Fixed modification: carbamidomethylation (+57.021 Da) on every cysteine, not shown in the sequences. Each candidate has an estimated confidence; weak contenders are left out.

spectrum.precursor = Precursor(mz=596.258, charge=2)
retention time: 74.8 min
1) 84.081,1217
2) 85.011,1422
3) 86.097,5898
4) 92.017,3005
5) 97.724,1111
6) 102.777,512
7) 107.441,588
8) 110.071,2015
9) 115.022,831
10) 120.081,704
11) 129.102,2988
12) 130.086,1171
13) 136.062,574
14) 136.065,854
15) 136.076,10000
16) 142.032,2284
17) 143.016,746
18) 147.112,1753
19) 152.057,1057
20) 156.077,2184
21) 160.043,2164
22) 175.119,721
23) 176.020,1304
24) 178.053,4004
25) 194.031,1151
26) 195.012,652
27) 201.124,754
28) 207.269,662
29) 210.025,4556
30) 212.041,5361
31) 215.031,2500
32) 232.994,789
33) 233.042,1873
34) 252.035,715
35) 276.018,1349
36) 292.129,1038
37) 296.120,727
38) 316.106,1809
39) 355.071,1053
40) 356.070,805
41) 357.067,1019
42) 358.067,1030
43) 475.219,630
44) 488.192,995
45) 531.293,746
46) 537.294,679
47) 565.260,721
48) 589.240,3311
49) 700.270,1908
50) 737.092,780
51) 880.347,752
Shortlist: {"(pyro)-QSIYQTTACH": 0.99}
Modifications: cyclisation to pyroglutamate on the N-terminus
Formula: C50H74N14O18S
Cleavages seen: 5 of 9
Taxon: Staphylococcus aureus
Neutral mass: 1190.501 Da
Identified fragments:
mz,ion
86.097,immonium L/I
110.071,immonium H
136.076,immonium Y
156.077,y(1)
316.106,y(2)
475.219,b(4)
488.192,y(4)
589.240,y(5)
700.270,y(6)-NH3

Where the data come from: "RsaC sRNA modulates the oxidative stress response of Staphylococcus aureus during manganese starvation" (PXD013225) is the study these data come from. The sample originates from Staphylococcus aureus. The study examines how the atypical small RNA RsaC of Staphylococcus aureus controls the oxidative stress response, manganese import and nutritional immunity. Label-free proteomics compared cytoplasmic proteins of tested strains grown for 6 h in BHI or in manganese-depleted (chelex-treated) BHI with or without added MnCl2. Recorded for this sample: material: cytoplasmic proteins; method: label-free nanoLC-MS/MS. The proteins had been digested by trypsin.